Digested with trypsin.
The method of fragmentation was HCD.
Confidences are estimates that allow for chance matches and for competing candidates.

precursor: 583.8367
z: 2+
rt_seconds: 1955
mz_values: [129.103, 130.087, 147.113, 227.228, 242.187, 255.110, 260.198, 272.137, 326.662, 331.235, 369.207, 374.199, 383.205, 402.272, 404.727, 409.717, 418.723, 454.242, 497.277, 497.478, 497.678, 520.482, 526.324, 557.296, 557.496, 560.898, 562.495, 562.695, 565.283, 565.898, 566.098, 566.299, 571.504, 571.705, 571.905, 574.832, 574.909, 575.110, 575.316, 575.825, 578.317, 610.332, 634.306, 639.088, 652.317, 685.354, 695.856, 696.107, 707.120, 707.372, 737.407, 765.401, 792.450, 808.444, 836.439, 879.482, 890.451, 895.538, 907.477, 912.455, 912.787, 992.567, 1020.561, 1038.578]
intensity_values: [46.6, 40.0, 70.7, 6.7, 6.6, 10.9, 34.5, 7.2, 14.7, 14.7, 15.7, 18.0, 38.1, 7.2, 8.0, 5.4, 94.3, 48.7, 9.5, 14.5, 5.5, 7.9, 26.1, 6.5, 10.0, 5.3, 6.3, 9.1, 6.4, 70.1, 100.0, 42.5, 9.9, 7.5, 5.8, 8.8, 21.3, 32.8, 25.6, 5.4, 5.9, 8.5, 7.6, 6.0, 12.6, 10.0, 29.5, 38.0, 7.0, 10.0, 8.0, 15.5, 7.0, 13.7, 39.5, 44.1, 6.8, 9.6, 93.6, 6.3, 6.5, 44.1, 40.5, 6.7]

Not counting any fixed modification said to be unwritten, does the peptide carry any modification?
Nope.

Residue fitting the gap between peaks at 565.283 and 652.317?
The spacing of 87.034 matches serine (S), whose residue mass is 87.032.

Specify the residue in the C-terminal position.
Lysine (K)

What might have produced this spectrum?
DRHGVSLAALK [0.99]

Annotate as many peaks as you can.
129.103 = y_1-H2O, 130.087 = y_1-NH3, 147.113 = y_1, 242.187 = y_2-H2O, 255.110 = b_2-NH3, 260.198 = y_2, 272.137 = b_2, 326.662 = b_6++, 331.235 = y_3, 374.199 = b_7-H2O++, 383.205 = b_7++, 402.272 = y_4, 409.717 = b_8-H2O++, 418.723 = b_8++, 454.242 = b_9++, 526.324 = y_10++, 565.283 = b_5, 574.832 = precursor-H2O++, 634.306 = b_6-H2O, 652.317 = b_6, 737.407 = a_7, 765.401 = b_7, 808.444 = a_8, 836.439 = b_8, 879.482 = a_9, 890.451 = b_9-NH3, 895.538 = y_9, 907.477 = b_9, 992.567 = a_10, 1020.561 = b_10

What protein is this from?
Histone H1-like (LOC141374966, A0AC58IZ23), residues 44 to 54.